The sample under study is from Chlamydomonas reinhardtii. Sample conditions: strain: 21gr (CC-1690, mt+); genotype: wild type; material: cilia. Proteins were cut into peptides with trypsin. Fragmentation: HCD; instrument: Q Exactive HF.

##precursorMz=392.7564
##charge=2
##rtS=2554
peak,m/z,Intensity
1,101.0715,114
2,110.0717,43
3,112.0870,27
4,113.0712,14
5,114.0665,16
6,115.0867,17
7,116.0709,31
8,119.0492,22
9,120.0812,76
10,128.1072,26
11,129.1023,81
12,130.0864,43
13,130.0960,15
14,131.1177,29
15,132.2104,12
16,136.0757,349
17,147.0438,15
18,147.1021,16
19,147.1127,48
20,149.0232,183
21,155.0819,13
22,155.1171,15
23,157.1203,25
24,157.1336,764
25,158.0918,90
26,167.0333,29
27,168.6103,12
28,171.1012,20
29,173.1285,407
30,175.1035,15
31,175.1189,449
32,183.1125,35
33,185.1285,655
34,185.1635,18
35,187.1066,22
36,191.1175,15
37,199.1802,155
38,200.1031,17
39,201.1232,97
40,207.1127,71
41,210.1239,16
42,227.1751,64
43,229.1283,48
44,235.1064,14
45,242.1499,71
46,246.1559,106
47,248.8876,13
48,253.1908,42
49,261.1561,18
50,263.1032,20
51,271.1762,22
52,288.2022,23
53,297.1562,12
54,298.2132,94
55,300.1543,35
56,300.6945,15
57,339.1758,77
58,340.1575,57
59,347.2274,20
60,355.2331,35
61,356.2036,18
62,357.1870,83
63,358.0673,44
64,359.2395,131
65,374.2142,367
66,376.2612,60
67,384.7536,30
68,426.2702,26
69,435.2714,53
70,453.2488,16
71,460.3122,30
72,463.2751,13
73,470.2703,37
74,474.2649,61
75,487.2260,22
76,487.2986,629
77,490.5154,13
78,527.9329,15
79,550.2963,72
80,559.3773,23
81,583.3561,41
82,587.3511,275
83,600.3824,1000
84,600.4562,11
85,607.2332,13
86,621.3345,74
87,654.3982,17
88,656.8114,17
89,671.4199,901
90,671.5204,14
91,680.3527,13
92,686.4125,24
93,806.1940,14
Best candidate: IALLQAR, fairly confident
Chemical formula: C35H65N11O9
Calculated mass: 783.4967 Da
Measured neutral mass: 783.498 Da
Residues whose order the peaks leave open: none
Fragment annotation: [(101.0715, "Q immonium"), (112.0870, "R-NH3 immonium"), (157.1336, "a2"), (158.0918, "y1-NH3"), (175.1189, "y1"), (185.1285, "b2"), (199.1802, "LL-CO internal"), (200.1031, "QA internal"), (227.1751, "LL internal"), (229.1283, "y2-NH3"), (242.1499, "LQ internal"), (246.1559, "y2"), (298.2132, "b3"), (300.6945, "y5²⁺"), (355.2331, "LLQ internal"), (356.2036, "y3-H2O"), (357.1870, "y3-NH3"), (374.2142, "y3"), (426.2702, "ALLQ internal"), (470.2703, "y4-NH3"), (487.2986, "y4"), (583.3561, "y5-NH3"), (600.3824, "y5"), (654.3982, "y6-NH3"), (671.4199, "y6")]